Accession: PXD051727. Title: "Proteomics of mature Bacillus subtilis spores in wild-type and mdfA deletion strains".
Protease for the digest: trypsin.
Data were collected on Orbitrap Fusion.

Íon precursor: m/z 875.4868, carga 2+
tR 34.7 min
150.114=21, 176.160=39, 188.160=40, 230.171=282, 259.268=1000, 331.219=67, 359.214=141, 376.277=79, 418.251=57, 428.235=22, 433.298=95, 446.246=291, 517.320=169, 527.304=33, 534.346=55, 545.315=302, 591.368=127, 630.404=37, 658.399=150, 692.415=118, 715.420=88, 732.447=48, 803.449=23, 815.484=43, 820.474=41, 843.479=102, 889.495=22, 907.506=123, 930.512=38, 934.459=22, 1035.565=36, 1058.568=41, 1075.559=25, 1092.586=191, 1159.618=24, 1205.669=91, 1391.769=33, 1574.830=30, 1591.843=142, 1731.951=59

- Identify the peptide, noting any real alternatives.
  (+229.16)-ESVIGQSQTGTGK(+229.16)
Estimated confidence: probable
Next best: -

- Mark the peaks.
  {"230.171": "intact tag", "331.219": "a1", "359.214": "b1", "376.277": "y1", "418.251": "a2", "428.235": "b2-H2O", "433.298": "y2", "446.246": "b2", "517.320": "a3", "527.304": "b3-H2O", "534.346": "y3", "545.315": "b3", "591.368": "y4", "630.404": "a4", "658.399": "b4", "692.415": "y5", "715.420": "b5", "803.449": "y6-NH3", "815.484": "a6", "820.474": "y6", "843.479": "b6", "889.495": "y7-H2O", "907.506": "y7", "930.512": "b7", "1035.565": "y8", "1058.568": "b8", "1075.559": "y9-NH3", "1092.586": "y9", "1159.618": "b9", "1205.669": "y10", "1391.769": "y12"}

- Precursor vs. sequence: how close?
  With a calculated m/z of 875.4910, the error comes to -4.8 ppm.

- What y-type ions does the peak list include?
  y1, y2, y3, y4, y5, y6, y7, y8, y9, y10 and y12.